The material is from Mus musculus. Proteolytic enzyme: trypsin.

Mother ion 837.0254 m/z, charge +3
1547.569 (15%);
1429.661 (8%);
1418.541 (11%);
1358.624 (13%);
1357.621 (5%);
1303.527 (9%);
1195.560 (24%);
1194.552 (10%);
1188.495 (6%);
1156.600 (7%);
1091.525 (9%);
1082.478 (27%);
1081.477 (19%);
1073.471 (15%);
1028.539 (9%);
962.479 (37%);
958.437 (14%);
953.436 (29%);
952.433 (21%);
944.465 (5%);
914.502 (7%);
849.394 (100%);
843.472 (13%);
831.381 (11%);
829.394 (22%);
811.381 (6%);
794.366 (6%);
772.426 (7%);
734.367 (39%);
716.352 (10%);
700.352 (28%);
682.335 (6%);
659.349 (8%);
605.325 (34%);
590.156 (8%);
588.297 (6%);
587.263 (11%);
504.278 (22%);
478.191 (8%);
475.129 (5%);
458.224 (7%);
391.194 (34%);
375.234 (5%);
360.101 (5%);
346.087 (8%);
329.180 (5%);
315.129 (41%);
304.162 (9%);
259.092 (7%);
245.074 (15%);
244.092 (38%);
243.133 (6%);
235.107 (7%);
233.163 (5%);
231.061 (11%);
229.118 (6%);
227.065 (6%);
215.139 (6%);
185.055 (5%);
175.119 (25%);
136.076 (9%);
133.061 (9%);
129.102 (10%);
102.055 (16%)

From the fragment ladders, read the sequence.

With m/z 837.0254 and charge 3+, the precursor has a neutral mass of 2508.054 Da.

y series, read from the C-terminus, starting from water plus a proton (19.018):
y1 175.119: +156.101 = R
y2 304.162: +129.043 = E
y3 391.194: +87.032 = S
y4 504.278: +113.084 = L/I
y5 605.325: +101.047 = T
y6 734.367: +129.042 = E
y7 849.394: +115.027 = D
y8 962.479: +113.085 = L/I
y9 1091.525: +129.046 = E
Going from the last y ion to the whole peptide (MH+): 1417.54 = a gap, not read here

Take a proton (1.007) as the start and read the b series from the N-terminus:
b 329.180: +328.173 = a gap, not read here
b 458.224: +129.044 = E
b 587.263: +129.039 = E
b 700.352: +113.089 = L/I
b 829.394: +129.042 = E
b 958.437: +129.043 = E
b 1073.471: +115.034 = D
b 1188.495: +115.024 = D
b 1303.527: +115.032 = D
b 1418.541: +115.014 = D
b 1547.569: +129.028 = E

Reading, N- to C-terminus: <gap 328.173>EELEEDDDDELDETLSER (unresolved stretches are given as masses). Each L may be isoleucine.

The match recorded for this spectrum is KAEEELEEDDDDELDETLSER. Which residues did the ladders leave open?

The gap of 328.173 is KAE, calculated 328.175.
Total: 2508.051 Da calculated, 2508.054 Da from the precursor.

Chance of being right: 99%
Peak labels: E immonium (102.06), y1 (175.12), int TL (215.14), int LD (229.12), int DD (231.06), int EL (243.13), int EE (259.09), y2 (304.16), b3 (329.18), int DDD (346.09), int EDD (360.10), y3 (391.19), b4 (458.22), int EDDD (475.13), y4 (504.28), b5 (587.26), y5-17 (588.30), y5 (605.33), b6-18 (682.34), b6 (700.35), y6-18 (716.35), y6 (734.37), b7-18 (811.38), b7 (829.39), y7-18 (831.38), y7 (849.39), y8-18 (944.47), b8 (958.44), y8 (962.48), b9 (1073.47), y9 (1091.53), b10 (1188.50), b11 (1303.53), b12 (1418.54), b13 (1547.57)